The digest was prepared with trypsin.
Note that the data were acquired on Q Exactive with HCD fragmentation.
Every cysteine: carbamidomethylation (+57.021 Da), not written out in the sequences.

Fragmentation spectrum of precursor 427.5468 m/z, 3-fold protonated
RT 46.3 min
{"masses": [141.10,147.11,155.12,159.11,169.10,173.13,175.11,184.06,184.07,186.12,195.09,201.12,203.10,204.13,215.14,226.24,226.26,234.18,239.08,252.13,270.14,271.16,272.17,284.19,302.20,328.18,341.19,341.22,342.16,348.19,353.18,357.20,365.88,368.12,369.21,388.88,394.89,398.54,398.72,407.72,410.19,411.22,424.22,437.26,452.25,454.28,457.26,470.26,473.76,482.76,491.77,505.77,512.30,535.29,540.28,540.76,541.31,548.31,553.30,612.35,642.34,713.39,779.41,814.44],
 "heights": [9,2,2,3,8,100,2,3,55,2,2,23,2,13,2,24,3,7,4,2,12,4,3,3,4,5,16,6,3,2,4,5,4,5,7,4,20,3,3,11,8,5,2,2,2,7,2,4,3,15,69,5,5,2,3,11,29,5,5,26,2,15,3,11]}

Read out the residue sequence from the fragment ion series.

Precursor record: m/z 427.5468 | charge 3+ | neutral mass 1279.619 Da.

With water plus a proton (19.018) as the starting point, the y ladder from the C-terminus reads:
y1 147.11: +128.09 = K
y2 204.13: +57.02 = G
y3 341.19: +137.06 = H
y4 454.28: +113.09 = L/I
y5 541.31: +87.03 = S
y6 612.35: +71.04 = A
y7 713.39: +101.04 = T
y8 814.44: +101.05 = T
The last y ion falls 466.19 short of MH+, which corresponds to a stretch of undetermined residues

With a proton (1.007) as the starting point, the b ladder from the N-terminus reads:
b2 201.12: +200.11 = a gap, perhaps L/I + S, or T + V
b3 368.12: +167.00 = S(+79.97)

Between the cleavages of b 368.12 and y 814.44, by the precursor mass: 99.07 = V

The steps fix [200.11]S(+79.97)VTTASLHGK, where a mass stands for residues that they leave open. L = Leu or Ile.

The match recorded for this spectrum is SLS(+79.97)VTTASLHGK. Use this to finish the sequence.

200.11 = SL (calculated 200.116)
Calculated mass 1279.617 Da; observed 1279.619 Da.

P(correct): 99%
Matched peaks: y1 147.11, a2 173.13, TT-CO internal 175.11, y2-H2O 186.12, HG internal 195.09, b2 201.12, TT internal 203.10, y2 204.13, b3-H3PO4 270.14, y5++ 271.16, y3 341.19, y7-H2O++ 348.19, y7++ 357.20, b3 368.12, b4-H3PO4 369.21, precursor-H3PO4+++ 394.89, y11+++ 398.54, y8-H2O++ 398.72, y8++ 407.72, y4 454.28, y9++ 457.26, b5-H3PO4 470.26, y10-H3PO4++ 491.77, y10++ 540.76, y5 541.31, y11-H3PO4++ 548.31, y6 612.35, b7-H3PO4 642.34, y7 713.39, y8 814.44